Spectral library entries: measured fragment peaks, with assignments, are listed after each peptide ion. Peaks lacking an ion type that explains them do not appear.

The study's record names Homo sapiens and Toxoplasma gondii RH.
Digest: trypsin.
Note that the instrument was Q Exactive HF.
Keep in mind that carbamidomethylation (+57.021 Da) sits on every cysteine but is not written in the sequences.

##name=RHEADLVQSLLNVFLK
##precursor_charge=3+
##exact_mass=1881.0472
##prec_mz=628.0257
mass/charge	Height	label
120.081	3	imm(F)
129.103	1	y1-H2O
173.129	1	internal-SL-CO
201.124	1	internal-SL
216.096	1	internal-QS
228.135	3	internal-VQ
247.627	1	b4 2+
260.198	2	y2
305.141	8	b5 2+
361.684	5	b6 2+
407.266	7	y3
466.242	13	b8-H2O 2+
506.338	5	y4
609.275	84	b5
620.378	10	y5
722.362	100	b6
733.461	17	y6
793.431	23	a7
821.420	54	b7
846.546	20	y7
933.572	26	y8
1018.506	16	b9-H2O
1061.634	22	y9
Posterior probability: 0.99